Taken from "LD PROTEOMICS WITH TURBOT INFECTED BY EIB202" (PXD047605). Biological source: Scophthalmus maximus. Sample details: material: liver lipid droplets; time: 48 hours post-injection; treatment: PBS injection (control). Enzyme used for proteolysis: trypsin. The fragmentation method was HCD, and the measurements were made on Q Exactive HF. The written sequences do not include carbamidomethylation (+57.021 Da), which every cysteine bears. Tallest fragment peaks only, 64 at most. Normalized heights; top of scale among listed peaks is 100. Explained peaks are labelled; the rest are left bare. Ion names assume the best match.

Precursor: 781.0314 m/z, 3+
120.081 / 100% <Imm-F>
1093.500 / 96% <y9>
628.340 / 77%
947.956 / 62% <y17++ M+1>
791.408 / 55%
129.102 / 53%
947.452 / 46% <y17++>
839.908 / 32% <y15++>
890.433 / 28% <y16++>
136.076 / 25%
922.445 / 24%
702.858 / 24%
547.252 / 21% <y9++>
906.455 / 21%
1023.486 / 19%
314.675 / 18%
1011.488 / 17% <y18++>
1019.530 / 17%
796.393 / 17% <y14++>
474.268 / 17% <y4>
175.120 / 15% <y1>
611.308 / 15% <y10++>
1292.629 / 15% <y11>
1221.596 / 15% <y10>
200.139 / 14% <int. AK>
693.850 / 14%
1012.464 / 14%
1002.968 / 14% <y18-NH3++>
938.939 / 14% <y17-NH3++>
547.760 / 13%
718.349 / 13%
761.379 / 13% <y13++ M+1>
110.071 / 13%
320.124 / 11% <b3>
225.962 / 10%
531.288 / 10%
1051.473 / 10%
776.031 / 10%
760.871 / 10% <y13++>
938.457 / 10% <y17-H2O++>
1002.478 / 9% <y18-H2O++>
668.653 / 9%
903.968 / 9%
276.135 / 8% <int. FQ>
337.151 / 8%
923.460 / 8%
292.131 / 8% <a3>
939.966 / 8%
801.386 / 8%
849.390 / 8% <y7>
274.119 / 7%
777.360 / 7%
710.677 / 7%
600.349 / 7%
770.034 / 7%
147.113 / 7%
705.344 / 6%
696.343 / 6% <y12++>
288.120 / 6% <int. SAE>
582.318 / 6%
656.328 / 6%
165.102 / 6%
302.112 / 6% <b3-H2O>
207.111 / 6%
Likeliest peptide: DGFQNTSAEVAKPFMEDEGLR
Confidence in the match: 99%
Calculated mass: 2340.0692 Da
Mass error: +1.3 ppm
Explained intensity: 53%
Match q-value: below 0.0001
Source protein: Tetraspanin (LOC118287442, A0A2U9B330)
Residues the ladder does not order: D1-F3, P13-F14, M15-D17, E18-L20